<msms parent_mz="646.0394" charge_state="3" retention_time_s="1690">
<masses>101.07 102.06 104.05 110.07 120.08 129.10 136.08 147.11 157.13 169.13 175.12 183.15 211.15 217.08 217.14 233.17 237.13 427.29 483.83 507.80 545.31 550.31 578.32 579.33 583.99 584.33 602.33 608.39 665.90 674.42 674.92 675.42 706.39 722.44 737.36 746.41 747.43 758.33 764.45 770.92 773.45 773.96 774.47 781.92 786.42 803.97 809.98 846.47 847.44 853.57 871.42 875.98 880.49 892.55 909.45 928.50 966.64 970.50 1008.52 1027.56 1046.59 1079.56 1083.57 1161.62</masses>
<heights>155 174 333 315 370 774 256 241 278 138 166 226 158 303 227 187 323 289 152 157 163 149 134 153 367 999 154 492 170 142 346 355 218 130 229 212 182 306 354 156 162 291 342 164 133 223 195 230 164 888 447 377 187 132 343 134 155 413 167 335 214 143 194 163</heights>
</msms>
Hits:
1. TDIYLDPLIKPLGVNHK, secure
Modifications: none | Precursor error: +6.9 ppm | Explained intensity: 22% | Backbone bonds with an ion: 8 of 16 | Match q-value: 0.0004 | Order not fixed by the main ion series: T1-D2, P7-I9, P11-H16
What each peak is: 129.10 is y1-H2O, 608.39 is y11^2+, 764.45 is y7, 110.07 is Imm-H, 217.08 is b2, 136.08 is Imm-Y, 147.11 is y1, 803.97 is y14^2+, 747.43 is y7-NH3, 665.90 is y12^2+, 578.32 is b10-NH3^2+, 892.55 is y8, 722.44 is y13^2+
Looks chimeric with: RVEDEELVLPLKQVIR, 3+, precursor 646.05. Ions: 175.12 is y1, 853.57 is y7, 871.42 is b7, 970.50 is b8, 1083.57 is b9

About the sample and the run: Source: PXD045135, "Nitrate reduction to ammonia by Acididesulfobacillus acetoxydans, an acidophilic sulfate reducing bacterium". organism=Acididesulfobacillus acetoxydans. Digestion protease: trypsin. Run on Orbitrap Exploris 480, fragmented with HCD.